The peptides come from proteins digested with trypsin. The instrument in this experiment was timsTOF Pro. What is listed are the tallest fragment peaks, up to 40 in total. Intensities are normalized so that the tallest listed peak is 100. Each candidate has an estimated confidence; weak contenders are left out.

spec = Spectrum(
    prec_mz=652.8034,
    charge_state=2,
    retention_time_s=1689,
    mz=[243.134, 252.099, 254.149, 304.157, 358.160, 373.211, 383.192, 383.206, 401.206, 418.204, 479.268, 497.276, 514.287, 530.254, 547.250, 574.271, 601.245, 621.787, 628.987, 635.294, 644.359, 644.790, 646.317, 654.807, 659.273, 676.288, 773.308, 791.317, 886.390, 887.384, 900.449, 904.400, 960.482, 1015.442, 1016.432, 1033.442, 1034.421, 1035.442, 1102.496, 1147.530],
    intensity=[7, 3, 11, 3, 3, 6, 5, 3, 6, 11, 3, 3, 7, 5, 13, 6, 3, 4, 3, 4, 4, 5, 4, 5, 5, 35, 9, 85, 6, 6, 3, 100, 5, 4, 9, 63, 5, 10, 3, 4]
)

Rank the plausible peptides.
GTIEIDEENER 0.99

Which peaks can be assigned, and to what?
304.157 y(2) +ER, 418.204 y(3) +N, 547.250 y(4) +E, 676.288 y(5) +E, 791.317 y(6) +D, 904.400 y(7) +I, 1033.442 y(8) +E, 401.206 b(4), 514.287 b(5) +I, 773.308 y(6)-H2O, 886.390 y(7)-H2O, 254.149 b(3)-H2O, 383.192 b(4)-H2O, 243.134 IE internal, 358.160 EID internal

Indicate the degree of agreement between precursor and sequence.
Taking 652.8019 as the calculated m/z, the error equals +2.3 ppm.